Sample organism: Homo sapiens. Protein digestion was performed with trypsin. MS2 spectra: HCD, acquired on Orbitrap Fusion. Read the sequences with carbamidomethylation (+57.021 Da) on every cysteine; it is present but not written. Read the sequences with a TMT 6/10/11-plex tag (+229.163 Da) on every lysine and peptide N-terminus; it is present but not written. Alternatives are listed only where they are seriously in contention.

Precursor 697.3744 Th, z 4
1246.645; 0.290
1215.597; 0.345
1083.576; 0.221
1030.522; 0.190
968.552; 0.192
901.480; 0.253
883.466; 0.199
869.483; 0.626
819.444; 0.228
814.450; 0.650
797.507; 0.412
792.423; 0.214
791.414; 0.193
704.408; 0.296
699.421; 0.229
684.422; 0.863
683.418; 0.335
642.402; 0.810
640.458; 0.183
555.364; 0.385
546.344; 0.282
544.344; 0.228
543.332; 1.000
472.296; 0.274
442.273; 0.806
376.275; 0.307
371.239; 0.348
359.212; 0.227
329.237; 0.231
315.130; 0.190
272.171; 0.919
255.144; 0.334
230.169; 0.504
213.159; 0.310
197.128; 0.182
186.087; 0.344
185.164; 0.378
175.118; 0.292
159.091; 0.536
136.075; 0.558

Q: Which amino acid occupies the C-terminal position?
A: Arginine, symbol R.

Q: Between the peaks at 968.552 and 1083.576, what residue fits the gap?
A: The gap amounts to 115.024; the matching residue is aspartate (D) at residue mass 115.027.

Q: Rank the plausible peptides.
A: EIAVGDSEGQIVIYDVGEQIAVPR
P(correct): 0.99
Competing matches: none in contention

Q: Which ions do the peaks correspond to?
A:
136.075,imm(Y)
175.118,y1
185.164,internal IV-CO
186.087,internal GQ
197.128,internal VP
213.159,internal IV
230.169,intact tag
255.144,y2-NH3
272.171,y2
315.130,internal EGQ
359.212,b1
371.239,y3
442.273,y4
472.296,b2
543.332,b3
555.364,y5
642.402,b4
683.418,y6
699.421,b5
814.450,b6
869.483,y8
883.466,b7-H2O
901.480,b7
968.552,y9
1030.522,b8
1083.576,y10
1215.597,b10
1246.645,y11

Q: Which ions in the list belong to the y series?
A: y1, y2, y3, y4, y5, y6, y8, y9, y10 and y11.

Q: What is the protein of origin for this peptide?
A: Cytoplasmic dynein 1 intermediate chain 2 (DYNC1I2, Q13409), residues 584 to 607.